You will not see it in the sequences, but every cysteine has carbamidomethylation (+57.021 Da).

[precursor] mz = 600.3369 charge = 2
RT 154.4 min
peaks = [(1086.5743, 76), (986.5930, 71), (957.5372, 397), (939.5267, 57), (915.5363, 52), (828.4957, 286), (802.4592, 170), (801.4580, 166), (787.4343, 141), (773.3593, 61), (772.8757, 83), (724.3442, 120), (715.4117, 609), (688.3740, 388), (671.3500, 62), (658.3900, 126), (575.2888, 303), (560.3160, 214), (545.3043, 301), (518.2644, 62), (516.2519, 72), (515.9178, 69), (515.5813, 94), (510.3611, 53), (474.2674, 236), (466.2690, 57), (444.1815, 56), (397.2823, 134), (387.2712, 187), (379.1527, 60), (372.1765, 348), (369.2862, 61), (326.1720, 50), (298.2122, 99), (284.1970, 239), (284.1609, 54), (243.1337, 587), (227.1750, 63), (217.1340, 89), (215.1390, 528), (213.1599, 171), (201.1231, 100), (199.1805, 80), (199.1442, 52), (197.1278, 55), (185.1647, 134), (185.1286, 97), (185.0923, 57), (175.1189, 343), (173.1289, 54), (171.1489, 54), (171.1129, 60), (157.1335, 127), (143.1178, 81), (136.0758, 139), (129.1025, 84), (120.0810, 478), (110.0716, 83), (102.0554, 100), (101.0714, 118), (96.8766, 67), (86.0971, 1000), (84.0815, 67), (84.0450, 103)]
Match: LEELGLAGLER
Chance of being right: 0.99
Modified residues: none | Chemical formula: C52H90N14O18 | Error: +2.9 ppm | Precursor neutral mass: 1198.659 Da | Residues whose order the peaks leave open: G8-E10
Interpreted peaks: [(84.05, "immonium E-H2O"), (86.10, "immonium L/I"), (102.06, "immonium E"), (143.12, "internal-LG-CO"), (157.13, "internal-LA-CO"), (171.11, "internal-LG"), (175.12, "y1"), (185.13, "internal-LA"), (215.14, "a2"), (243.13, "b2"), (284.20, "internal-LGL"), (372.18, "b3"), (474.27, "y4"), (545.30, "y5"), (658.39, "y6"), (715.41, "y7"), (828.50, "y8"), (939.53, "y9-H2O"), (957.54, "y9"), (1086.57, "y10")]

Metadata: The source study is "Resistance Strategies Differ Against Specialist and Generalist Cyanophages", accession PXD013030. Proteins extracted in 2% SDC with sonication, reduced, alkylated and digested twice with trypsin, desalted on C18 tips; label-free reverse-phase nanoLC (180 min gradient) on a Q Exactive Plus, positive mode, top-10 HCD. Experimental condition: organism: Synechococcus; treatment: cyanophage infection. The protease used was trypsin. The fragmentation method was HCD.